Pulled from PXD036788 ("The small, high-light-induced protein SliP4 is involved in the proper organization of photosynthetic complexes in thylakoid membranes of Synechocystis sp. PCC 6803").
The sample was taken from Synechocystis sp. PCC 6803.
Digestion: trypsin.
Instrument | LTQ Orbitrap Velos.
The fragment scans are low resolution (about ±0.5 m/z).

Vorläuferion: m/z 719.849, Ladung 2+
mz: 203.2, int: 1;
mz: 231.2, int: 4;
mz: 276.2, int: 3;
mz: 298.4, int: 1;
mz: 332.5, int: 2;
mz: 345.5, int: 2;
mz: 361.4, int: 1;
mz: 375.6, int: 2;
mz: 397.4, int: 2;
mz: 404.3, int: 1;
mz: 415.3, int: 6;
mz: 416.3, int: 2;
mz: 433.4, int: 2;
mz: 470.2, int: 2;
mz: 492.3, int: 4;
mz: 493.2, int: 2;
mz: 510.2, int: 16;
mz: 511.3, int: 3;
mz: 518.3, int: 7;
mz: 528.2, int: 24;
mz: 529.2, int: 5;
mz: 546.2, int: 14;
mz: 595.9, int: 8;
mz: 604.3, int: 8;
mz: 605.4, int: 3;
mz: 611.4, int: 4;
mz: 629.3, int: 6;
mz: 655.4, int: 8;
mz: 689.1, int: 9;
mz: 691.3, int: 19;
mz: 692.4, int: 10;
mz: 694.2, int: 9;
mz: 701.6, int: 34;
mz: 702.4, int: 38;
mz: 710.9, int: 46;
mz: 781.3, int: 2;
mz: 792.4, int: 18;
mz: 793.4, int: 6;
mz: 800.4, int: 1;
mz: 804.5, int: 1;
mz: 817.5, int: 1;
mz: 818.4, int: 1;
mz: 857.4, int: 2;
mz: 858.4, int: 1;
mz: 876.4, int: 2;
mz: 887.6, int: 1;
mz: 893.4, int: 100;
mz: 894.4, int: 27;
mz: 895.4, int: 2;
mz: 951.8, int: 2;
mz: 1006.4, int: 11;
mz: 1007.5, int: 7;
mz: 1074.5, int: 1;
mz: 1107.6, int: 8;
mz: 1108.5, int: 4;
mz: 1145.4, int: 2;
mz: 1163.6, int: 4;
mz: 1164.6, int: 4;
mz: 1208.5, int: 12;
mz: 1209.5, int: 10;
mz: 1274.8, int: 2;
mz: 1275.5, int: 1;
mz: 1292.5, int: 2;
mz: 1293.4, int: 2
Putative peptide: TETTITTSDNVEK 99%
PTMs: none
Chemical formula: C58H99N15O27
Matched intensity: 69%
From protein: NADPH-dependent 7-cyano-7-deazaguanine reductase (queF, Q55978)
Residues: 2-14
Measured neutral mass: 1437.683 Da
Stretches of unproven order: T1-E2, D9-V11, E12-K13
Peak labels:
mz: 203.2, int: 1 = ?;
mz: 231.2, int: 4 = b2+;
mz: 276.2, int: 3 = y2+;
mz: 298.4, int: 1 = ?;
mz: 332.5, int: 2 = ?;
mz: 345.5, int: 2 = ?;
mz: 361.4, int: 1 = ?;
mz: 375.6, int: 2 = ?;
mz: 397.4, int: 2 = ?;
mz: 404.3, int: 1 = ?;
mz: 415.3, int: 6 = b4-H2O+;
mz: 416.3, int: 2 = b4-H2O+ isotope;
mz: 433.4, int: 2 = ?;
mz: 470.2, int: 2 = ?;
mz: 492.3, int: 4 = ?;
mz: 493.2, int: 2 = ?;
mz: 510.2, int: 16 = ?;
mz: 511.3, int: 3 = ?;
mz: 518.3, int: 7 = a5+;
mz: 528.2, int: 24 = b5-H2O+;
mz: 529.2, int: 5 = b5-H2O+ isotope;
mz: 546.2, int: 14 = b5+;
mz: 595.9, int: 8 = y11-H2O++;
mz: 604.3, int: 8 = y5+;
mz: 605.4, int: 3 = y5+ isotope;
mz: 611.4, int: 4 = ?;
mz: 629.3, int: 6 = b6-H2O+;
mz: 655.4, int: 8 = ?;
mz: 689.1, int: 9 = ?;
mz: 691.3, int: 19 = y6+;
mz: 692.4, int: 10 = y6+ isotope;
mz: 694.2, int: 9 = ?;
mz: 701.6, int: 34 = ?;
mz: 702.4, int: 38 = ?;
mz: 710.9, int: 46 = precursor-H2O++;
mz: 781.3, int: 2 = ?;
mz: 792.4, int: 18 = y7+;
mz: 793.4, int: 6 = y7+ isotope;
mz: 800.4, int: 1 = ?;
mz: 804.5, int: 1 = ?;
mz: 817.5, int: 1 = ?;
mz: 818.4, int: 1 = ?;
mz: 857.4, int: 2 = ?;
mz: 858.4, int: 1 = ?;
mz: 876.4, int: 2 = ?;
mz: 887.6, int: 1 = ?;
mz: 893.4, int: 100 = y8+;
mz: 894.4, int: 27 = y8+ isotope;
mz: 895.4, int: 2 = ?;
mz: 951.8, int: 2 = ?;
mz: 1006.4, int: 11 = y9+;
mz: 1007.5, int: 7 = y9+ isotope;
mz: 1074.5, int: 1 = ?;
mz: 1107.6, int: 8 = y10+;
mz: 1108.5, int: 4 = y10+ isotope;
mz: 1145.4, int: 2 = b11-H2O+;
mz: 1163.6, int: 4 = b11+;
mz: 1164.6, int: 4 = b11+ isotope;
mz: 1208.5, int: 12 = y11+;
mz: 1209.5, int: 10 = y11+ isotope;
mz: 1274.8, int: 2 = ?;
mz: 1275.5, int: 1 = ?;
mz: 1292.5, int: 2 = ?;
mz: 1293.4, int: 2 = ?